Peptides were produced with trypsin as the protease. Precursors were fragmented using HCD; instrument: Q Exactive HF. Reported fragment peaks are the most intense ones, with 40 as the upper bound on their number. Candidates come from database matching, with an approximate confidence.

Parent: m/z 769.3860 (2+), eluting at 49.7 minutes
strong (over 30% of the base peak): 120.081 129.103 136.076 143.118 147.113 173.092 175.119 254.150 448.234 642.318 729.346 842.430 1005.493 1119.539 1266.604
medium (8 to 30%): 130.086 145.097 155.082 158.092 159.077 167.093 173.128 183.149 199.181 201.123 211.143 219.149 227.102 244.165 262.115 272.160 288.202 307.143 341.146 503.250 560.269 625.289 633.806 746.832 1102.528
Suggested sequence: ATVFNYLSH(cam)C(cam)IR
Conf.: highly likely
Calculated mass: 1536.7507 Da | Backbone bonds with an ion: 10 of 11 | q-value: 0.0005 | Neutral mass: 1536.757 Da
Peak labels:
120.081  Imm-F
136.076  Imm-Y
145.097  a2
155.082  b2-H2O
158.092  y1-NH3
173.092  b2
173.128  int. TV-CO
175.119  y1
201.123  int. TV
244.165  a3
254.150  b3-H2O
272.160  b3
288.202  y2
448.234  y3
503.250  y7++
560.269  y8++
625.289  y4-NH3
633.806  y9++
642.318  y4
729.346  y5
842.430  y6
1005.493  y7
1119.539  y8
1266.604  y9